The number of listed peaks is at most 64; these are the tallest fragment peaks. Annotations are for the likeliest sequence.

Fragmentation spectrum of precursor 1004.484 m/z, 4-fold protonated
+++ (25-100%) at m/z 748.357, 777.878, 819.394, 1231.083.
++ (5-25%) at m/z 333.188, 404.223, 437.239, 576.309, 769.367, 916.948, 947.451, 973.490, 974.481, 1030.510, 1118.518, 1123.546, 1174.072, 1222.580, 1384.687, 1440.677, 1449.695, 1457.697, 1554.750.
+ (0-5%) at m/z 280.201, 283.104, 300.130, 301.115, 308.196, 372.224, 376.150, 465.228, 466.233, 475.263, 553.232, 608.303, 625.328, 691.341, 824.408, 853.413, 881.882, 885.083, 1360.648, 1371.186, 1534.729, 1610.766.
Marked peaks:
  333.188 y3
  404.223 y4
  475.263 y5
  576.309 y6
  691.341 y7
  748.357 y8
  819.394 y9
  947.451 y10
  1118.518 y12
  1360.648 y14
  1457.697 y15
  1554.750 y16
  777.878 y16^2
  466.233 b7^2
  824.408 b14^2
  916.948 b16^2
  973.490 b17^2
  1030.510 b18^2
  1123.546 b20^2
  1174.072 b21^2
  1231.083 b22^2
  853.413 b23^3
  1384.687 b25^2
  1534.729 b28^2
  465.228 y10-18^2
  1440.677 y15-17
  769.367 y16-17^2
  1222.580 b22-17^2
  283.104 int NGE-18
  300.130 int GNQ
  301.115 int NGE
  308.196 int PPI
  437.239 int PPIE
  608.303 int PPIEGN
Top candidate: FREIQQELSSGRSEGQLNGETNPPIEGNQAGDTAASAR
Confidence: 0.99
Molecular formula: C164H264N54O64; Calculated mass: 4013.9063 Da; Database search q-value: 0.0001; Species: Mus musculus; Order taken from the database: F1-E7, L8-E14, G15-Q16, G19-E20, G27-N28, S36-R38

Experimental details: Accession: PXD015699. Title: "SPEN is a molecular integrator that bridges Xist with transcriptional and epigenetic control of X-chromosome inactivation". Material from Mus musculus was analysed. Experimental condition: material: nuclear extract; extract: GFP-trap immunoprecipitate. The protease here was trypsin. Measured on Q Exactive HF-X (HCD).